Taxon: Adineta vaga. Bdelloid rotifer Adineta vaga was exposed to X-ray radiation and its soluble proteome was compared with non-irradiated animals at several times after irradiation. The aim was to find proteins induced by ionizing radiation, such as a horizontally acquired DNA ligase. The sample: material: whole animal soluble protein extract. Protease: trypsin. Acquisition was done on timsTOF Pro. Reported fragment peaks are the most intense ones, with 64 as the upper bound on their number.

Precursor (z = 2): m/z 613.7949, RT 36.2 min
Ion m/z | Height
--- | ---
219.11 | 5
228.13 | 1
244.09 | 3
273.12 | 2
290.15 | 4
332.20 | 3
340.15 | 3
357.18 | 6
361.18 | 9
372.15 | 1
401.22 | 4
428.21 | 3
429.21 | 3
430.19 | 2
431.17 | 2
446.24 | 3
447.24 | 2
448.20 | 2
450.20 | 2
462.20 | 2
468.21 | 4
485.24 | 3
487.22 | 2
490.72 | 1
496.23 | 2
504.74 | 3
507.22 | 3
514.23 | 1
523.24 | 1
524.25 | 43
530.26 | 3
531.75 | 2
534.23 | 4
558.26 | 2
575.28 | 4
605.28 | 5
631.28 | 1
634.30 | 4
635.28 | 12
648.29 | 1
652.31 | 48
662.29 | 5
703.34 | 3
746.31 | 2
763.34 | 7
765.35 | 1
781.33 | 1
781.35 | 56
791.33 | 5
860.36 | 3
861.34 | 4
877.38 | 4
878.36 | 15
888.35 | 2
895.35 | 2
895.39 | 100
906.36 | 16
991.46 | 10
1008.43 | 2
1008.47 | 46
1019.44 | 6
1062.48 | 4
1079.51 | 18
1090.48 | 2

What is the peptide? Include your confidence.
FALNEQYADR (near certain, 99%)

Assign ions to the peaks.
290.15 y2, 361.18 y3, 524.25 y4, 652.31 y5, 781.35 y6, 895.39 y7, 448.20 y7^2, 1008.47 y8, 504.74 y8^2, 1079.51 y9, 219.11 b2, 332.20 b3, 446.24 b4, 575.28 b5, 703.34 b6, 273.12 y2-17, 507.22 y4-17, 634.30 y5-18, 635.28 y5-17, 763.34 y6-18, 877.38 y7-18, 878.36 y7-17, 991.46 y8-17, 496.23 y8-17^2, 1062.48 y9-17, 531.75 y9-17^2, 429.21 b4-17, 558.26 b5-17, 605.28 precursor-17^2, 228.13 int. LN, 244.09 int. NE, 357.18 int. LNE, 372.15 int. NEQ, 428.21 int. ALNE, 485.24 int. LNEQ

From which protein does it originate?
inorganic diphosphatase (EDS130_LOCUS12031, A0A814SMD0, Adineta ricciae), residues 243 to 252 (shared; other genes: 3).

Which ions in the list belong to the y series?
y2, y3, y4, y5, y6, y7, y8 and y9.

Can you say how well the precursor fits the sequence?
Expected m/z 613.7937; deviation +2.0 ppm.